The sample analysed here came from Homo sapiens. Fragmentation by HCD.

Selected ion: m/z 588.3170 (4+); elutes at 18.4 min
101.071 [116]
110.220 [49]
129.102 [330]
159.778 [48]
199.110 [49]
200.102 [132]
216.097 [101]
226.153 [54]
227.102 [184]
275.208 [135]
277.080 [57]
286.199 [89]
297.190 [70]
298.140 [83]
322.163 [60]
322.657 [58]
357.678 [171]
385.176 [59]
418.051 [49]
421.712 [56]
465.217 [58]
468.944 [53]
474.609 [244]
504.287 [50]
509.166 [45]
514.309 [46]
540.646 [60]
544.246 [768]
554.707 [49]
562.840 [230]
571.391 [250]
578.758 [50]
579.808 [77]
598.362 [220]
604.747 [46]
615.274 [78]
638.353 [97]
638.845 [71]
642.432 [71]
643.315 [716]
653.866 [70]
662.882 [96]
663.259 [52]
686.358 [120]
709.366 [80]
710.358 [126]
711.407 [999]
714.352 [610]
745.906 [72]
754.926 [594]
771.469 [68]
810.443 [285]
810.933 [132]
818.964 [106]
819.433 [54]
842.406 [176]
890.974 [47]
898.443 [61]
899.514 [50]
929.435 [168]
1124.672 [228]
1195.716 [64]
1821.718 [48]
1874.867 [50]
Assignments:
275.208 y2
571.391 y5
286.199 y5^2
642.432 y6
771.469 y7
899.514 y8
514.309 y9^2
1124.672 y10
562.840 y10^2
1195.716 y11
598.362 y11^2
662.882 y12^2
711.407 y13^2
474.609 y13^3
754.926 y14^2
818.964 y15^2
544.246 b5
643.315 b6
322.163 b6^2
714.352 b7
357.678 b7^2
842.406 b8
421.712 b8^2
929.435 b9
465.217 b9^2
129.102 y1-H2O
653.866 y12-H2O^2
745.906 y14-H2O^2
810.443 y15-NH3^2
686.358 a7
200.102 int AQ
216.097 int NT
226.153 int PK
227.102 int PE
297.190 int APK
298.140 int PEA
101.071 imm. Q
Top hit: GRNTDVAQSPEAPKQEAPAKKK
Confidence: secure, 99%
Molecular formula: C99H168N32O34 | Explained intensity: 82% | Bond coverage: 14 of 21 | Protein: Ribosome-binding protein 1 (RRBP1, Q9P2E9) | Location: 607-628 | Organism: Homo sapiens | Neutral mass: 2349.239 Da